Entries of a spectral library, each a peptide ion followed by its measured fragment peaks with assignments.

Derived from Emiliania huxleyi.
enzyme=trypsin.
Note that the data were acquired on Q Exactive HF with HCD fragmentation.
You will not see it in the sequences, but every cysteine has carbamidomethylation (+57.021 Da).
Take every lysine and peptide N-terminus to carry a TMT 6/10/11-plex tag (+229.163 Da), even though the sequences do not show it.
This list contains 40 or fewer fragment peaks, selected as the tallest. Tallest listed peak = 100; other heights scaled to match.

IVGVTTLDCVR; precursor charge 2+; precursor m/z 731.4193
120.081/4%
136.076/32%
158.093/8% (y(1)-NH3)
173.150/5%
175.119/19% (y(1))
176.160/5%
186.153/6%
188.160/8%
229.167/5%
230.114/5%
230.170/100% (intact tag)
232.112/5%
235.144/3%
248.181/6%
258.109/24%
273.213/3%
299.139/3%
301.207/7%
315.260/20% (a(1))
317.193/6%
331.218/4%
343.254/23% (b(1))
352.184/5%
376.276/18%
386.297/3%
400.710/3%
414.292/8%
421.172/12%
434.218/18% (y(3))
442.323/6% (b(2))
463.308/6%
477.324/9%
490.322/4%
499.345/8% (b(3))
598.413/6% (b(4))
663.389/4%
703.362/5%
1020.517/3% (y(9))
1119.582/3% (y(10))
1410.297/3%
ID confidence: 0.99

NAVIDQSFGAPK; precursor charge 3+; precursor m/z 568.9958
120.081/70% (imm F)
136.076/8%
144.081/13%
171.092/70%
175.119/18%
198.088/7%
199.087/6%
205.097/10% (FG internal)
207.113/11%
229.119/10% (ID internal)
230.171/89% (intact tag)
237.168/24% (y(2) 2+)
244.093/8% (DQ internal)
248.181/9%
282.124/8%
313.115/8%
315.260/7%
343.255/8%
344.213/12% (b(1))
376.276/52% (y(1))
387.255/7% (a(2))
402.219/15%
415.251/43% (b(2))
461.255/6%
473.329/100% (y(2))
486.324/9% (a(3))
489.251/29%
490.319/8%
514.319/69% (b(3))
557.387/8%
560.324/10%
588.319/15%
601.388/15% (y(4))
604.362/9%
627.403/28% (b(4))
645.341/7%
671.357/15%
705.410/13%
742.431/16% (b(5))
939.511/8% (b(7)-H2O)
ID confidence: 0.99

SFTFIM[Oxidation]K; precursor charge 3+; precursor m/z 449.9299
103.055/5%
120.081/100% (imm F)
132.102/10%
143.118/16%
173.150/7%
176.160/6%
180.102/7%
187.108/4%
188.160/5%
189.124/10%
193.142/10%
199.108/4%
230.161/17%
230.170/82% (intact tag)
248.181/17%
286.702/5%
289.207/4% (a(1))
301.244/9%
317.202/22% (b(1))
329.239/17%
342.181/6%
376.276/42% (y(1))
386.260/22%
432.289/6%
436.276/8% (a(2))
447.313/8%
459.313/77% (y(2)-CH4SO)
464.271/26% (b(2))
521.292/11%
523.311/17% (y(2))
537.323/7% (a(3))
547.308/24% (b(3)-H2O)
565.318/35% (b(3))
569.361/5%
572.397/11% (y(3)-CH4SO)
597.356/38%
682.446/5%
684.392/10% (a(4))
694.376/6% (b(4)-H2O)
712.386/9% (b(4))
ID confidence: 0.99

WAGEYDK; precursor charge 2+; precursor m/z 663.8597
110.072/11%
120.081/3%
136.076/12% (imm Y)
158.093/3%
173.150/9%
175.119/11%
175.157/3%
176.160/7%
186.153/9%
188.160/9%
229.167/5%
230.170/100% (intact tag)
248.181/9%
273.213/4%
301.208/3%
301.244/3%
315.260/3%
317.202/4%
343.254/3%
376.276/37% (y(1))
386.215/4%
387.219/4%
388.255/7% (a(1))
416.250/11% (b(1))
456.308/2%
458.779/3%
487.287/5% (b(2))
491.304/2% (y(2))
543.832/2%
544.309/2% (b(3))
544.366/3%
599.298/5%
602.336/4%
641.419/2%
645.356/2% (a(4))
654.367/3% (y(3))
673.348/4% (b(4))
840.431/3% (y(5))
911.468/5% (y(6))
951.442/5% (b(6))
ID confidence: 0.99

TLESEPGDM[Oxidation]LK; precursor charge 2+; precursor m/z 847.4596
173.150/13%
175.119/8%
176.160/10%
186.153/10%
188.160/9%
229.167/5%
230.170/100% (intact tag)
248.181/8%
270.109/7% (PGD internal)
273.213/7%
287.192/11%
301.244/8%
303.223/16% (a(1))
313.207/6%
329.239/5%
331.218/39% (b(1))
353.146/6%
376.276/37% (y(1))
416.307/8% (a(2))
426.291/5% (b(2)-H2O)
444.302/21% (b(2))
475.243/5%
489.360/13% (y(2))
519.294/6%
530.277/5%
545.350/9% (a(3))
572.397/43% (y(3)-CH4SO)
573.345/31% (b(3))
632.382/7% (a(4))
642.367/4% (b(4)-H2O)
660.377/20% (b(4))
677.419/8%
761.425/15% (a(5))
771.409/7% (b(5)-H2O)
789.420/28% (b(5))
806.454/6%
815.459/33% (p-CH4SO 2+)
841.499/33% (y(6)-CH4SO)
1057.574/7% (y(8)-CH4SO)
1058.521/12% (b(8))
ID confidence: 0.99

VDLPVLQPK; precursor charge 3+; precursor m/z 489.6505
101.071/4% (imm Q)
120.081/14%
136.076/4%
169.134/2%
173.150/5%
175.119/6%
176.160/4%
181.097/2%
186.153/5%
188.160/4%
229.167/3%
230.170/100% (intact tag)
237.168/13% (y(2) 2+)
242.150/5% (LQ internal)
248.181/30%
263.192/12%
273.175/2%
292.192/6%
301.244/3% (a(1))
315.259/2%
327.705/2%
329.239/6% (b(1))
335.241/2%
343.254/3%
344.213/3%
359.213/2%
376.276/56% (y(1))
386.260/3%
443.282/3%
444.266/32% (b(2))
458.281/2%
472.326/2%
473.329/52% (y(2))
474.268/3%
529.355/3% (a(3))
557.350/37% (b(3))
584.360/5% (y(3)-NH3)
654.403/7% (b(4))
725.476/3% (a(5))
753.471/10% (b(5))
ID confidence: 0.99